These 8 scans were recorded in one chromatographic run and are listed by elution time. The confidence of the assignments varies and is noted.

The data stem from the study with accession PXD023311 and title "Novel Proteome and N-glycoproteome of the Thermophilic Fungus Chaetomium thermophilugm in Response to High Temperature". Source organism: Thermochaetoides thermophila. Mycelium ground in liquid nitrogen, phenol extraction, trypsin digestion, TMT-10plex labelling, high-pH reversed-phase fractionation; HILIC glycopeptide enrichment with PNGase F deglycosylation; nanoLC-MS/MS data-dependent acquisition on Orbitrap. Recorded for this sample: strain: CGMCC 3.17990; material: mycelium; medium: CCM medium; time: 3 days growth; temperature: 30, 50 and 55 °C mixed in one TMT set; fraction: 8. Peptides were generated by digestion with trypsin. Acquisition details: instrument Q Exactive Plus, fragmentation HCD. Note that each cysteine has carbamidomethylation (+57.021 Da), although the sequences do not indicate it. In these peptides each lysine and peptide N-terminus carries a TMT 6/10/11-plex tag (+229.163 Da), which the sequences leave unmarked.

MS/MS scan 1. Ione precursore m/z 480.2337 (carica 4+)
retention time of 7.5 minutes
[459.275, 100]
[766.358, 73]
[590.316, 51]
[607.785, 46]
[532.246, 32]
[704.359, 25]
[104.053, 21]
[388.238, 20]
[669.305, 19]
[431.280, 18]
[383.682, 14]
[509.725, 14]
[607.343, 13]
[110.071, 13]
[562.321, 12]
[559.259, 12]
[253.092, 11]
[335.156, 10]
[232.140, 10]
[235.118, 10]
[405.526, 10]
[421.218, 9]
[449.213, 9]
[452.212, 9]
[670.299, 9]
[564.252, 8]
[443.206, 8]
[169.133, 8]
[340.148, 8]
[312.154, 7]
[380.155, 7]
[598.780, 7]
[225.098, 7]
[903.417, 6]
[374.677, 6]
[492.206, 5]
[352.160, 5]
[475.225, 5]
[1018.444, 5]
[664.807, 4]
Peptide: no reliable match

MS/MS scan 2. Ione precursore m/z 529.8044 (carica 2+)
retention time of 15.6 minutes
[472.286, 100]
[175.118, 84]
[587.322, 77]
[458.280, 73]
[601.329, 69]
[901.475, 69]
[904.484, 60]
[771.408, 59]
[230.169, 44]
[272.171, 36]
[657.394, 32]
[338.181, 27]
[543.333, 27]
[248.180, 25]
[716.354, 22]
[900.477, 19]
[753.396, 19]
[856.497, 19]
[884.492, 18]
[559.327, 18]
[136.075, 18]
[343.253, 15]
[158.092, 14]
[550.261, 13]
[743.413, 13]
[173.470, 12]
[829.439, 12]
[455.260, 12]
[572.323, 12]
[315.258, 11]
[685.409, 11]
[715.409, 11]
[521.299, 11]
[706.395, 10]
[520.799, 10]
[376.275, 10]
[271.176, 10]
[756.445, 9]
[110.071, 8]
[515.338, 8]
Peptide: IDEPSLR
Confidence: probable
Modified residues: only the fixed ones
Protein: Anthranilate phosphoribosyltransferase-like protein (CTHT_0034800, G0S6G1)
Position in protein: 88-94
Protein's organism: Chaetomium thermophilum
Order taken from the database: P4-S5
Matched peaks:
158.092,y1-17
175.118,y1
230.169,whole tag
271.176,y2-17
315.258,a1
343.253,b1
455.260,y4-17
458.280,b2
472.286,y4
520.799,precursor-18^2
521.299,precursor-18^2 M+1
559.327,a3
587.322,b3
601.329,y5
716.354,y6
743.413,a5
753.396,b5-18
771.408,b5
856.497,a6
884.492,b6

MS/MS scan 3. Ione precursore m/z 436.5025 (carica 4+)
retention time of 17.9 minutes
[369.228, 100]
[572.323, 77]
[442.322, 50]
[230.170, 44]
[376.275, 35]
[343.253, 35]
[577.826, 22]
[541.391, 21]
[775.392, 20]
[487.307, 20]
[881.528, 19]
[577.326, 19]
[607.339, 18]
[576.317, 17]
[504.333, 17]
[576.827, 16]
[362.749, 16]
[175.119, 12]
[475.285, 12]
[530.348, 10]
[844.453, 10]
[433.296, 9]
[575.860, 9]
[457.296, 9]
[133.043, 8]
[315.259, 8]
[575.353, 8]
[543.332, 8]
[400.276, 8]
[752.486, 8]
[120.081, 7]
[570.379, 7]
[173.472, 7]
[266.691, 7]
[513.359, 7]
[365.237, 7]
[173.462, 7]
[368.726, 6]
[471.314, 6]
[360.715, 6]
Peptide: no peptide assigned

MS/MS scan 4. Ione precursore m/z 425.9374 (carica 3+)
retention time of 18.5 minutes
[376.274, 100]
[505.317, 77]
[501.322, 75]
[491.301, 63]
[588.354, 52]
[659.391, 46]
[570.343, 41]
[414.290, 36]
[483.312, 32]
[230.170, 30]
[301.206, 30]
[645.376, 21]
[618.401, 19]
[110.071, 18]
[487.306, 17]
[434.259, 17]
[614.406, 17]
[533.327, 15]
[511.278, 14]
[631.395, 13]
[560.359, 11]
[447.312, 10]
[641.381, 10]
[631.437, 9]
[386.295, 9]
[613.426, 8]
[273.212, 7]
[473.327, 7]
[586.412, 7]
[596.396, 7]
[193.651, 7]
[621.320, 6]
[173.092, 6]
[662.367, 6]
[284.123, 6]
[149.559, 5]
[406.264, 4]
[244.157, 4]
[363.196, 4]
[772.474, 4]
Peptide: none found

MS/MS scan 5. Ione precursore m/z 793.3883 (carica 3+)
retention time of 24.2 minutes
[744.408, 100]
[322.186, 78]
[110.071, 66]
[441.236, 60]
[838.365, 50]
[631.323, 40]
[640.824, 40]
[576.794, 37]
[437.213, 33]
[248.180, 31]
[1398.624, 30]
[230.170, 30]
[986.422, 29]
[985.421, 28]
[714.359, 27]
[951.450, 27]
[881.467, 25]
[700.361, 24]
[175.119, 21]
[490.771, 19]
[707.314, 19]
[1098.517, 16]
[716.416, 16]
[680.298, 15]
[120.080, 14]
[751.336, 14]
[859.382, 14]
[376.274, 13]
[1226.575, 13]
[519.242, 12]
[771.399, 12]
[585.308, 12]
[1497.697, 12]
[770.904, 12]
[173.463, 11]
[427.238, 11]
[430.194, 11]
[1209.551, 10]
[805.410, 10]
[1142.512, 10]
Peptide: no confident match

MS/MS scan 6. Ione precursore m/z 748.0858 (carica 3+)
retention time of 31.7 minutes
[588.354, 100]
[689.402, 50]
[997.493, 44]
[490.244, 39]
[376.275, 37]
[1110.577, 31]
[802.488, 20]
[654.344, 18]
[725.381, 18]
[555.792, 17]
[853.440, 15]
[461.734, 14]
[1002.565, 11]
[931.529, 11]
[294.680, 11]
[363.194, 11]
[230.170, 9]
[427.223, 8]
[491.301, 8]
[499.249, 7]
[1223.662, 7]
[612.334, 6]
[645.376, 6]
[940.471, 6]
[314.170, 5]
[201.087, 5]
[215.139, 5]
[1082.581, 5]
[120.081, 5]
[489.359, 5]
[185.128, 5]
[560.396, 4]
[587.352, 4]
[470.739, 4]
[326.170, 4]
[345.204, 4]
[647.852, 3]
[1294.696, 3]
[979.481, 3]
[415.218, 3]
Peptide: unidentified

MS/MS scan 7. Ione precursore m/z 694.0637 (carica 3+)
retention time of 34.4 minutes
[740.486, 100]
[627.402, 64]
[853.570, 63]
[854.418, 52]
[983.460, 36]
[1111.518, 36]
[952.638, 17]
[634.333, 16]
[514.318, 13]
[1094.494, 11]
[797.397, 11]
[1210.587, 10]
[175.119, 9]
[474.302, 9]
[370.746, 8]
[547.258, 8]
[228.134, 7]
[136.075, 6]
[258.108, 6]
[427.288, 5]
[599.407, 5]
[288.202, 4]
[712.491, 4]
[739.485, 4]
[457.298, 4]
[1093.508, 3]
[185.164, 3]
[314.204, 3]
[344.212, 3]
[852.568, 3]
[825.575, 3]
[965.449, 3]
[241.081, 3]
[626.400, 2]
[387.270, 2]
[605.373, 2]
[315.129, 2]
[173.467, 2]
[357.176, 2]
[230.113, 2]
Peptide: no reliable match

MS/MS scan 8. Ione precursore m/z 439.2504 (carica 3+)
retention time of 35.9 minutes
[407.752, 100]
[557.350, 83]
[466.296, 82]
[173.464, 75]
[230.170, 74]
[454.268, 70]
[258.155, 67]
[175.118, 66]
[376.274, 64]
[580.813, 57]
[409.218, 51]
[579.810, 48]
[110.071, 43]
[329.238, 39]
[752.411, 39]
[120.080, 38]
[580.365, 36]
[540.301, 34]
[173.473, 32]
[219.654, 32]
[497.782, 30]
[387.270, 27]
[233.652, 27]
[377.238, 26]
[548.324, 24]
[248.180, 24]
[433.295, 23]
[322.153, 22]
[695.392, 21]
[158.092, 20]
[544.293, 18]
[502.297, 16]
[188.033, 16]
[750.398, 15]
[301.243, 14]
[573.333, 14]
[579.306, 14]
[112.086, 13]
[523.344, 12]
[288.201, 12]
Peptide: none found